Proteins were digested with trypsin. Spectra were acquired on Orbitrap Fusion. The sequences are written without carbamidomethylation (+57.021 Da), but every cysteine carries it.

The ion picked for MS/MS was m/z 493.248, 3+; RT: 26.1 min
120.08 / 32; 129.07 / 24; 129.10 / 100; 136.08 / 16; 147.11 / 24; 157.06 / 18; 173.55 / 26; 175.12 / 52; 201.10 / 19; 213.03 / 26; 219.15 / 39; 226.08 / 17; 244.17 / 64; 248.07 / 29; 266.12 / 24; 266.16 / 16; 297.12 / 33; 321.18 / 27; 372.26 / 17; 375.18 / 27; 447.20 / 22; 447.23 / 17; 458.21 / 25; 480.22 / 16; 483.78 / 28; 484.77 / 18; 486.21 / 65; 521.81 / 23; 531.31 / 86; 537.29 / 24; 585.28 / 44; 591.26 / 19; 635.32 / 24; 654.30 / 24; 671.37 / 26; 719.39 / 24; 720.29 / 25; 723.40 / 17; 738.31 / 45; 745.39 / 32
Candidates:
- HQGYVSSSTPISSK [confident, 99%]
Chemical formula: C63H100N18O23
Cleavages seen: 7 of 13
Residues whose order the peaks leave open: H1-Q2, G3-Y4, S8-T9, P10-I11
Assigned peaks: 147.11: y1; 321.18: y3; 531.31: y5; 266.16: y5^2; 719.39: y7; 447.23: y9^2; 266.12: b2; 486.21: b4; 585.28: b5; 129.10: y1-H2O; 654.30: b6-H2O; 458.21: a4; 136.08: imm(Y)